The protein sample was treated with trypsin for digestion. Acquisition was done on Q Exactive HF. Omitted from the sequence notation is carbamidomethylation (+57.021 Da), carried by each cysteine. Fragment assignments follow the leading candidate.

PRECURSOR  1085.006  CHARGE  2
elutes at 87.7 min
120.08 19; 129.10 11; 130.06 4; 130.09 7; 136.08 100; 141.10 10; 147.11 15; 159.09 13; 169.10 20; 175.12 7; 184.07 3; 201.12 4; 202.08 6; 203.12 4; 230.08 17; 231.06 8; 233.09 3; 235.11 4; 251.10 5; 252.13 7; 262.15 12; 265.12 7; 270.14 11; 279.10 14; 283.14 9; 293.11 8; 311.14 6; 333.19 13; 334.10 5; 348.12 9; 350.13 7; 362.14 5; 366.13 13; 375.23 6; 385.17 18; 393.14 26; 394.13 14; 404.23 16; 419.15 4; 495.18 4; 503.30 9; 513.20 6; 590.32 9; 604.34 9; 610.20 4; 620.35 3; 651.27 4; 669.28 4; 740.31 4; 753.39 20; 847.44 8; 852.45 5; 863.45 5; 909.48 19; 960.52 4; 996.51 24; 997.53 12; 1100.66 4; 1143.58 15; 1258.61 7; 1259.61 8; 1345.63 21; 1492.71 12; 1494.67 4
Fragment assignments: 175.12 -> y(1) +R | 262.15 -> y(2) +S | 375.23 -> y(3) +I | 503.30 -> y(4) +Q | 590.32 -> y(5) +S | 753.39 -> y(6) +Y | 852.45 -> y(7) +V | 909.48 -> y(8) +G | 996.51 -> y(9) +S | 1143.58 -> y(10) +F | 1258.61 -> y(11) +D | 1345.63 -> y(12) +S | 1492.71 -> y(13) +F | 201.12 -> internal-IS | 202.08 -> internal-ND-CO | 230.08 -> internal-ND | 233.09 -> internal-YS-H2O | 235.11 -> internal-FS | 251.10 -> internal-YS | 279.10 -> internal-DY | 283.14 -> internal-YF-CO | 311.14 -> internal-YF | 350.13 -> internal-FSD | 393.14 -> internal-NDY | 513.20 -> internal-DYFS | 120.08 -> imm. F | 136.08 -> imm. Y | 1259.61 -> y(11) 13C
Candidate peptides:
1) QRNDYFSDFSGVYSQISR	confident
PTMs: none | Elemental formula: C95H137N27O32 | Intensity explained: 58% | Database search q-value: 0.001 | Precursor neutral mass: 2167.997 Da | Order taken from the database: Q1-Y5